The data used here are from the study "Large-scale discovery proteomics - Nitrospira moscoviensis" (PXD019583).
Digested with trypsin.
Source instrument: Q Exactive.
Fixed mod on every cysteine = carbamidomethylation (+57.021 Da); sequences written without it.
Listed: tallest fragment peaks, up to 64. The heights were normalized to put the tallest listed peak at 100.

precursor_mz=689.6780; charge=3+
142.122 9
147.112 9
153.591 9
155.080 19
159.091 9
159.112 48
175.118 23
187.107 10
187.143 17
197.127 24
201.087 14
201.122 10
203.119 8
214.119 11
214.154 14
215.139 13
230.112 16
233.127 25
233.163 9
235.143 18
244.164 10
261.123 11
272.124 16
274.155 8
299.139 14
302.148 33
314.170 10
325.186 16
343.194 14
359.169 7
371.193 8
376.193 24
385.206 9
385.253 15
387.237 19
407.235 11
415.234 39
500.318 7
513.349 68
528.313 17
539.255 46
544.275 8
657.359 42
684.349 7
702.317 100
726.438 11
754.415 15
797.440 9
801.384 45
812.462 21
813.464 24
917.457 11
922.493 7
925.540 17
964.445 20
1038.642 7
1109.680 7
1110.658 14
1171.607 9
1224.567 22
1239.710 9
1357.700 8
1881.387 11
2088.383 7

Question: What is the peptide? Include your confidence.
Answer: SVPGFLIEPYYVYYSNR (99%)

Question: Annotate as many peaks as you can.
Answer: 159.11 is a2 | 175.12 is y1 | 187.11 is b2 | 261.12 is y4-H2O++ | 302.15 is PGF internal | 359.17 is y3-NH3 | 376.19 is y3 | 415.23 is PGFL internal | 528.31 is PGFLI internal | 539.26 is y4 | 657.36 is PGFLIE internal | 702.32 is y5 | 801.38 is y6 | 922.49 is b9-H2O | 964.45 is y7 | 1224.57 is y9
Probably mixed in: LTQIAEAVEALISPDPLRK (3+), giving 147.11 is y1 | 215.14 is b2 | 343.19 is b3 | 513.35 is y4 | 812.46 is y7 | 925.54 is y8